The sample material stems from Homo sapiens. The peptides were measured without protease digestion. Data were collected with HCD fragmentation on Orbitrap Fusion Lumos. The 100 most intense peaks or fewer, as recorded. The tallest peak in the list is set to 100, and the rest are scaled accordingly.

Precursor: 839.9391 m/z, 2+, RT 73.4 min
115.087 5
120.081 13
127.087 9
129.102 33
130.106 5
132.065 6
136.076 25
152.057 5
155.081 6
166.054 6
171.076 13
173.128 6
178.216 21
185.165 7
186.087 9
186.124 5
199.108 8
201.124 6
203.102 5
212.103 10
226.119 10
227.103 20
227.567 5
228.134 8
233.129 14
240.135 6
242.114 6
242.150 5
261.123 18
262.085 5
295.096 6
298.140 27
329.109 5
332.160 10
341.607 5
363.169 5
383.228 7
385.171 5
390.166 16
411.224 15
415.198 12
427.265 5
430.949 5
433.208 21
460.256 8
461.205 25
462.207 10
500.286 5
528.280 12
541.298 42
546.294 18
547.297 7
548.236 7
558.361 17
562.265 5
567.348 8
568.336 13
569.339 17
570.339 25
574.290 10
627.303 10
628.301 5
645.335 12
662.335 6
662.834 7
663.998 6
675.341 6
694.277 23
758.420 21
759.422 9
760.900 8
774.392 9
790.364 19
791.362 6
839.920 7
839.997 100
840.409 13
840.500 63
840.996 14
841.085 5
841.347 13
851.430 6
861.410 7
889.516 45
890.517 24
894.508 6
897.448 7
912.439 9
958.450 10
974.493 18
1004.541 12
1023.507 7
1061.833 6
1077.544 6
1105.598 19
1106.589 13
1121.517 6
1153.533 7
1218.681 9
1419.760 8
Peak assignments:
mz,ion
558.361,y5+
889.516,y8+ +PAY
1004.541,y9+ +D
1105.598,y10+ +T
1218.681,y11+ +I
261.123,b2+ +YP
390.166,b3+ +E
461.205,b4+ +A
574.290,b5+ +I
675.341,b6+ +T
790.364,b7+ +D
958.450,b9+ +PA
1121.517,b10+ +Y
774.392,b14++
233.129,a2+
433.208,a4+
546.294,a5+
298.140,int. PEA
332.160,int. PAY
385.171,int. TDPA
411.224,int. PEAI
427.265,int. KGQI
460.256,int. PAYK
627.303,int. PEAITD
645.335,int. PAYKGQ
136.076,immonium Y
462.207,b4+ isotope
547.297,a5+ isotope
628.301,int. PEAITD isotope
791.362,b7+ isotope
890.517,y8+ isotope
Suggested sequence: YPEAITDPAYKGQIL
ID confidence: near certain, 99%
PTMs: none; Chemical formula: C78H119N17O24; Precursor mass error: +1.3 ppm; Share of listed intensity explained: 35%; Cleavages seen: 9 of 14; Protein: Carbamoyl-phosphate synthase [ammonia], mitochondrial (CPS1, P31327); Organism: Homo sapiens; Neutral mass: 1677.864 Da